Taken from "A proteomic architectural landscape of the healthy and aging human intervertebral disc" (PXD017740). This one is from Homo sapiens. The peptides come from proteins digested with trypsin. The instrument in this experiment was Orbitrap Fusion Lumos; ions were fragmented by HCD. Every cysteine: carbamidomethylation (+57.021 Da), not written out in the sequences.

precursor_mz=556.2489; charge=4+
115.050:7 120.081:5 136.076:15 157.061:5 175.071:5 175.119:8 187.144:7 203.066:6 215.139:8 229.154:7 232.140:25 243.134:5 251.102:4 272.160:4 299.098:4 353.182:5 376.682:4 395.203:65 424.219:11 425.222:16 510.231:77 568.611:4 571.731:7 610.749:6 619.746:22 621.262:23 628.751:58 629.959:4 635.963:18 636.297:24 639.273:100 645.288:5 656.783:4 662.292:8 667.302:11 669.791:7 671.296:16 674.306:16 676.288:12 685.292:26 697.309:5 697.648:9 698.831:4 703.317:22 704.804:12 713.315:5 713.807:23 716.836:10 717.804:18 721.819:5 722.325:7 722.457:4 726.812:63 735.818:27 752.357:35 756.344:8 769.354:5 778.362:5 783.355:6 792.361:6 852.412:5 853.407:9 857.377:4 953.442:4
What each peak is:
  175.119 y1 +R
  232.140 y2 +G
  395.203 y3 +Y
  510.231 y4 +D
  639.273 y5 +E
  752.357 y6 +L
  376.682 y6 2+
  853.407 y7 +T
  667.302 y11 2+
  716.836 y12 2+ +V
  852.412 y15 2+ +ASL
  953.442 y17 2+ +SD
  115.050 b2 +GG
  621.262 y5-H2O
  299.098 b4-H2O
  175.071 internal SD-CO
  187.144 internal IT-CO
  203.066 internal SD
  215.139 internal IT
  243.134 internal LE
  272.160 internal ASL
  136.076 imm(Y)
Proposed peptides: {"GGSDSDASLVITDLTLEDYGR with a calcium ion in place of two protons (+37.947 Da); the site is not settled": "90%"}
Species: Homo sapiens | Measured neutral mass: 2220.966 Da